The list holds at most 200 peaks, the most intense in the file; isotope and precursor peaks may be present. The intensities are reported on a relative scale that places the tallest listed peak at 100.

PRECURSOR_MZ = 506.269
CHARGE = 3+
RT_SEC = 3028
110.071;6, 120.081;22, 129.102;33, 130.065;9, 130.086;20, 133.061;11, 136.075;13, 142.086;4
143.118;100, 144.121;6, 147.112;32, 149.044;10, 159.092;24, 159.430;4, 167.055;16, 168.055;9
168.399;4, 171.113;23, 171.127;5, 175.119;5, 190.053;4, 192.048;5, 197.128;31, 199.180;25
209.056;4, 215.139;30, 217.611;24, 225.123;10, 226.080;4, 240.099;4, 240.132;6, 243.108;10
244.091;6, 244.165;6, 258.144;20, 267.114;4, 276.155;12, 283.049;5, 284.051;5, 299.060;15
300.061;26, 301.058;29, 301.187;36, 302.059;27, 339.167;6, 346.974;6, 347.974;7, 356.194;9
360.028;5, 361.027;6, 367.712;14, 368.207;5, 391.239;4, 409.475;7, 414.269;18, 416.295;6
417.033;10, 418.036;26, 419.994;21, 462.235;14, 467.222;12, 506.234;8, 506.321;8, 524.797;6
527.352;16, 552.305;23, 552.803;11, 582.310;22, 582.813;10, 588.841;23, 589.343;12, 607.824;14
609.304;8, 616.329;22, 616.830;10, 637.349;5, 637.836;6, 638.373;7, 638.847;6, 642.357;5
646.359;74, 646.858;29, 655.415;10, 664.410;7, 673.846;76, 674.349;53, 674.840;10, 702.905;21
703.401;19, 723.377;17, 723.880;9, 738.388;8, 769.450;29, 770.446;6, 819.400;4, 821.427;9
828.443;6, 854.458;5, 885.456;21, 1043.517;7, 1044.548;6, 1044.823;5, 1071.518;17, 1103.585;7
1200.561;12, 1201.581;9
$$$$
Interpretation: AVDQPRQLFWEK
Probability correct: 99%
Elemental formula: C70H105N19O19
Explained intensity: 35%
Organism: Mus musculus
Observed mass: 1515.785 Da
Order not fixed by the main ion series: P5-L8
Ion assignments: 120.08 -> imm(F), 129.10 -> y1-H2O, 130.09 -> y1-NH3, 143.12 -> a2, 144.12 -> a2 M+1, 147.11 -> y1, 159.09 -> imm(W), 171.11 -> b2, 258.14 -> a3, 276.16 -> y2, 462.24 -> y3, 552.31 -> y8^2, 552.80 -> y8^2 M+1, 607.82 -> y9-NH3^2, 609.30 -> y4, 616.33 -> y9^2, 616.83 -> y9^2 M+1, 673.85 -> y10^2, 674.35 -> y10^2 M+1, 723.38 -> y11^2, 723.88 -> y11^2 M+1, 1103.59 -> y8
Another precursor seems to contribute: ELNQLLGPK/2 at m/z 506.30, with 244.17 -> y2, 301.19 -> y3, 414.27 -> y4, 527.35 -> y5, 655.42 -> y6, 769.45 -> y7

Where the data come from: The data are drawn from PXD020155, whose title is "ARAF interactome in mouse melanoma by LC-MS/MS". The sample originates from Mus musculus. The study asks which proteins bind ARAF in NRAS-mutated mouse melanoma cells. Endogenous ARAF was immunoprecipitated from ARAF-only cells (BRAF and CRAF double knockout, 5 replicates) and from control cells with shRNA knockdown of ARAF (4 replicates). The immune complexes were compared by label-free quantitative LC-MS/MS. Conditions of this sample: strain: NRAS-mutated mouse melanoma cells; material: cultured melanoma cells; medium: HAM F-12 with 10% fetal bovine serum; extract: anti-ARAF immunoprecipitation, on-bead tryptic digest. The proteins were cleaved with trypsin. Instrument and fragmentation method: Q Exactive HF-X, HCD.